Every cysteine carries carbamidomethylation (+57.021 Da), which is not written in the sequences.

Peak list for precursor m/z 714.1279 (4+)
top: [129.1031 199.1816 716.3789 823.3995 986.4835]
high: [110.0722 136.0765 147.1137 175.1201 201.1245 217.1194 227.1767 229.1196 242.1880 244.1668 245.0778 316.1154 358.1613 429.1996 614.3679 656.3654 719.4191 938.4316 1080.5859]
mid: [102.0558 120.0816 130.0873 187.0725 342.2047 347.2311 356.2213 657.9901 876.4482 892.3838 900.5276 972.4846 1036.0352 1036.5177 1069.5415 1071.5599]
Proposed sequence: IIDAEIKVPGEEDGAVHPNSQGHISIK, high
Modifications: none
Molecular formula: C124H201N35O42
Mass error: +5.5 ppm
Intensity explained: 48%
Backbone bonds with an ion: 7 of 26
Organism: Candida albicans
Measured neutral mass: 2852.482 Da
Residues whose order the peaks leave open: A4-V8, P9-H17, P18-S20, Q21-I24, S25-I26
Peak identities: 147.1137 y1 | 347.2311 y3 | 1080.5859 y10 | 986.4835 y19^2+ | 657.9901 y19^3+ | 876.4482 y25^3+ | 227.1767 b2 | 342.2047 b3 | 1036.5177 b20^2+ | 129.1031 y1-H2O | 130.0873 y1-NH3 | 242.1880 y2-H2O | 199.1816 a2 | 316.1154 int(DAE) | 429.1996 int(IDAE) | 102.0558 immonium E | 110.0722 immonium H

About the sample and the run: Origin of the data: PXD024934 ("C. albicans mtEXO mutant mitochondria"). The sample material stems from Candida albicans. Enzyme: trypsin. How were the spectra acquired? On LTQ Orbitrap Elite, using HCD.